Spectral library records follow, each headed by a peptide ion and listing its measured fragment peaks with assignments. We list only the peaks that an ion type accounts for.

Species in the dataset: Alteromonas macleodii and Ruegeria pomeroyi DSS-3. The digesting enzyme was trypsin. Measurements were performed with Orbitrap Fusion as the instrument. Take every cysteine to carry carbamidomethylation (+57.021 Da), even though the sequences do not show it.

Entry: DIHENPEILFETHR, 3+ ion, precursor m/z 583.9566
(175.119 : 48) y1;
(201.123 : 11) a2;
(295.152 : 6) y2-NH3;
(341.144 : 7) int(ENP);
(345.175 : 8) y5++;
(348.167 : 8) b3-H2O;
(353.661 : 7) b6++;
(363.140 : 6) int(HEN-H2O);
(366.176 : 22) b3;
(381.151 : 10) int(HEN);
(413.225 : 35) y3;
(418.181 : 8) b7++;
(495.219 : 23) b4;
(524.257 : 7) y4-H2O;
(542.267 : 48) y4;
(581.267 : 7) a5;
(592.235 : 9) b5-NH3;
(609.262 : 87) b5;
(689.335 : 100) y5;
(706.313 : 7) b6;
(802.419 : 60) y6;
(818.331 : 6) b7-NH3;
(835.356 : 54) b7;
(915.501 : 28) y7;
(948.440 : 23) b8;
(1061.528 : 6) b9
Probability correct: 99%

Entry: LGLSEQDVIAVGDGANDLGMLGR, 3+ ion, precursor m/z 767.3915
(158.092 : 10) y1-NH3;
(171.113 : 22) b2;
(173.055 : 12) int(GD);
(175.119 : 45) y1;
(183.113 : 10) int(LS-H2O);
(185.128 : 11) int(IA);
(201.123 : 14) int(LS);
(228.134 : 11) int(AVG);
(229.118 : 12) int(DL);
(230.077 : 20) int(ND);
(232.140 : 45) y2;
(244.092 : 12) int(QD);
(343.160 : 14) int(QDV);
(345.224 : 31) y3;
(460.167 : 11) int(SEQD);
(476.267 : 16) y4;
(533.286 : 100) y5;
(646.370 : 75) y6;
(725.347 : 13) b7-H2O;
(743.356 : 27) b7;
(761.398 : 40) y7;
(814.426 : 11) a8;
(824.411 : 19) b8-H2O;
(842.424 : 61) b8;
(875.439 : 57) y8;
(946.478 : 17) y9;
(955.507 : 28) b9;
(1003.494 : 44) y10;
(1026.546 : 31) b10;
(1118.522 : 22) y11;
(1158.526 : 19) y12-NH3;
(1175.546 : 69) y12;
(1274.615 : 14) y13;
(1345.655 : 10) y14
Probability correct: 99%

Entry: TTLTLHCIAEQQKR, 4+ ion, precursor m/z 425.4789
(158.091 : 10) y1-NH3;
(175.107 : 36) a2;
(175.119 : 100) y1;
(185.092 : 12) b2-H2O;
(203.103 : 24) b2;
(271.656 : 12) y4-NH3++;
(303.213 : 15) y2;
(352.198 : 26) int(TLH);
(380.208 : 12) y6++;
(390.532 : 28) y9+++;
(411.180 : 16) int(LHC);
(431.274 : 26) y3;
(461.910 : 15) y11+++;
(516.766 : 30) y8++;
(542.305 : 14) y4-NH3;
(559.330 : 40) y4;
(585.295 : 79) y9++;
(641.837 : 14) y10++;
(649.365 : 60) b6-H2O;
(688.372 : 37) y5;
(692.361 : 25) y11++;
(742.385 : 10) y6-NH3;
(759.410 : 66) y6;
(872.493 : 32) y7;
(1032.524 : 52) y8
Probability correct: 99%